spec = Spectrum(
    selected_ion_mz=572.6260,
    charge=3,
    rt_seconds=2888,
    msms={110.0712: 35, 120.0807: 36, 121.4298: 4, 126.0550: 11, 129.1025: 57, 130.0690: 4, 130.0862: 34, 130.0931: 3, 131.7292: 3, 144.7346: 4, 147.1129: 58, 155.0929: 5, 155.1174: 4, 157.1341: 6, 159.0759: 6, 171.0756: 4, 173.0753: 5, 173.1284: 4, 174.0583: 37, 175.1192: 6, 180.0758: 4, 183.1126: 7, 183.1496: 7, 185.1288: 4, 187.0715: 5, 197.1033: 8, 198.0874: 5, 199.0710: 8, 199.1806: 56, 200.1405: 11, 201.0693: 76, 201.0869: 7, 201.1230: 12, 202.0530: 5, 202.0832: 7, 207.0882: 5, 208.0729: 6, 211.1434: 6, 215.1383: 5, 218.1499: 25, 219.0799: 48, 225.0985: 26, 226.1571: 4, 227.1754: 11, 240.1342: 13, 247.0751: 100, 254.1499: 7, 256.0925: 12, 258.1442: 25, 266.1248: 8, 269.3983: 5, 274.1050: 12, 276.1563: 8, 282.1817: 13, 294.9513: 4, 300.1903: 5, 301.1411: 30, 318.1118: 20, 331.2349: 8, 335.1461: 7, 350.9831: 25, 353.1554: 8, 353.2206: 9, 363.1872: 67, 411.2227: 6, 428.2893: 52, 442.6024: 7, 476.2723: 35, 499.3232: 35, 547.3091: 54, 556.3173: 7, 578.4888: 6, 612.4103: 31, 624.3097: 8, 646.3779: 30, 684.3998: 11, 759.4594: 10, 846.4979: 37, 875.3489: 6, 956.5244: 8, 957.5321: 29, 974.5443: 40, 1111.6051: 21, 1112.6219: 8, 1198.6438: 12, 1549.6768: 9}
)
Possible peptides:
  MDASLSHQSLVALSEK	0.99
PTMs: none
Monoisotopic mass: 1714.8560 Da
Error: +0.1 ppm
Share of listed intensity explained: 57%
Measured neutral mass: 1714.856 Da
Residues the ladder does not order: M1-D2, S4-L5
Peak assignments: 147.1129: y1, 276.1563: y2, 363.1872: y3, 476.2723: y4, 547.3091: y5, 646.3779: y6, 759.4594: y7, 846.4979: y8, 974.5443: y9, 1111.6051: y10, 1198.6438: y11, 247.0751: b2, 318.1118: b3, 129.1025: y1-H2O, 130.0862: y1-NH3, 258.1442: y2-H2O, 130.0690: y2-NH3++, 957.5321: y9-NH3, 219.0799: a2, 157.1341: int. AL-CO, 159.0759: int. AS, 173.1284: int. SL-CO, 183.1126: int. SL-H2O, 185.1288: int. AL, 187.0715: int. DA, 197.1033: int. SH-CO, 201.1230: int. SL, 207.0882: int. SH-H2O, 225.0985: int. SH, 256.0925: int. DAS-H2O, 266.1248: int. HQ, 274.1050: int. DAS, 282.1817: int. SLV-H2O, 300.1903: int. SLV, 335.1461: int. SHQ-H2O, 353.1554: int. SHQ, 110.0712: imm(H)

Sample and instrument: Sample: Homo sapiens. The experiment used HCD for fragmentation.